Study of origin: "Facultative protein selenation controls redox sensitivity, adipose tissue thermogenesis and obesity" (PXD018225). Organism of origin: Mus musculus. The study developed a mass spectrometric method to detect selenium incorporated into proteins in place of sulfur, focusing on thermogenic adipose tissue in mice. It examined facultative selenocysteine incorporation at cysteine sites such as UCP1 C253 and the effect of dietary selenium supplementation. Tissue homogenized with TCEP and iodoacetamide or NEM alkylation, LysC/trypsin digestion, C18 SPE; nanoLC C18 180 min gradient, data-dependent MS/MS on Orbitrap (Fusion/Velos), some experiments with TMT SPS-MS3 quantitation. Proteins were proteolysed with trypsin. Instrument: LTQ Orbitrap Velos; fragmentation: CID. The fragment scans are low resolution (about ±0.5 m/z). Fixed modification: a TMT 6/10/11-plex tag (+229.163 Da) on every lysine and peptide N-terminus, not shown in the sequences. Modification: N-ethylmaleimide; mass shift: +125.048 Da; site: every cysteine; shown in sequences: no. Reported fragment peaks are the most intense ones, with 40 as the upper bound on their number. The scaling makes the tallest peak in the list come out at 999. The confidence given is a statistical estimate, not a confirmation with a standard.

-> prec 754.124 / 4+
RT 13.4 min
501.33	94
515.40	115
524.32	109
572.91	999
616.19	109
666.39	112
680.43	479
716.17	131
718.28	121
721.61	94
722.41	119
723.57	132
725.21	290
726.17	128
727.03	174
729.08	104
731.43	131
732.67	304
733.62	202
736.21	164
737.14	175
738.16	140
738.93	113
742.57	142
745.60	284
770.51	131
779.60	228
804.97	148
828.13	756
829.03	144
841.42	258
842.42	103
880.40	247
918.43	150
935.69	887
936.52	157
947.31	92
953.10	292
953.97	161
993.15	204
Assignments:
- 841.42: y8
- 828.13: y15 2+
- 935.69: y17 2+
- 993.15: y18 2+
- 515.40: b6 2+
- 572.91: b7 2+
- 680.43: b9 2+
- 729.08: y13 2+ or b10 2+
- 779.60: y14 2+ or b11 2+
- 842.42: y8 isotope
Possible peptides:
#1 QREEQEDSQPTMLQSRPAAPENSR - strong, 90%
Mods: only the fixed ones
Molecular formula: C119[13C]4H202N39[15N]O46S
Intensity explained: 46%
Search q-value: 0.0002
Protein match: Serine/threonine-protein kinase VRK2 (Vrk2, Q8BN21)
Protein's organism: Mus musculus
Order not fixed by the main ion series: Q1-E6, S8-Q9, P10-R16, P17-R24